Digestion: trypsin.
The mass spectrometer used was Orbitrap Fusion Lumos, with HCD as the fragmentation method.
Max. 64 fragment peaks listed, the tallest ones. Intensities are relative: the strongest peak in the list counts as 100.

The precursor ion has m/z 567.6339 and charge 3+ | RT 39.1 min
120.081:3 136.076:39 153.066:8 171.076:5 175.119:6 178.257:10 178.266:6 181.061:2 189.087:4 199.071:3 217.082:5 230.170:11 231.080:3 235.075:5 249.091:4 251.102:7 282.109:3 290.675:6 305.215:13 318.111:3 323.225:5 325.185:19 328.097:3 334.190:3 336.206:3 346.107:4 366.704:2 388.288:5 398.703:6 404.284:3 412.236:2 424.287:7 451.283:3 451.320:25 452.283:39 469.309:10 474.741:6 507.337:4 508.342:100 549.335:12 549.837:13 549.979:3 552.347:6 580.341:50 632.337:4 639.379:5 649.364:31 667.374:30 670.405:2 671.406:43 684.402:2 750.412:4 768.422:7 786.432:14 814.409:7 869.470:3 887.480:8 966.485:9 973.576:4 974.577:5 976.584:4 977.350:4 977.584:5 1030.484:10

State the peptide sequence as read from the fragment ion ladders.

The 3+ precursor at m/z 567.6339 corresponds to a neutral mass of 1699.880 Da.

y fragments, read from the C-terminus, starting with one water and one proton (19.018):
y1 451.320: +432.302 = K(+304.21)
y2 508.342: +57.022 = G
y3 671.406: +163.064 = Y
y4 786.432: +115.026 = D
y5 887.480: +101.048 = T
Gap from the last y ion to MH+: 813.41 = a stretch that the mass alone does not identify

The b ladder begins at 1.007 (a proton) and is read from the N-terminus:
b1 452.283: +451.276 = F with the terminal +304.21
b2 580.341: +128.058 = Q
b3 667.374: +87.033 = S
b4 814.409: +147.035 = M(+15.99)
b6 1030.484: +216.075 = a mass that would fit D + T, or E + S
Step from the last b ion to MH+ less water: 652.39 = a stretch that the mass alone does not identify

The matching sequence is (+304.21)-FQSM(+15.99)TDYGK(+304.21), which has a calculated mass of 1699.874 Da.

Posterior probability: 99%
Fragment matches: 451.320 (y1), 508.342 (y2), 671.406 (y3), 336.206 (y3++), 786.432 (y4), 887.480 (y5), 452.283 (b1), 580.341 (b2), 667.374 (b3), 814.409 (b4), 1030.484 (b6), 768.422 (y4-H2O), 869.470 (y5-H2O), 649.364 (b3-H2O), 750.412 (b4-CH4SO), 966.485 (b6-CH4SO), 424.287 (a1), 552.347 (a2), 639.379 (a3), 189.087 (int TD-CO), 199.071 (int TD-H2O), 217.082 (int TD), 231.080 (int M(+15.99)T-H2O), 235.075 (int SM(+15.99)), 249.091 (int M(+15.99)T), 120.081 (immonium F), 136.076 (immonium Y), 305.215 (whole tag)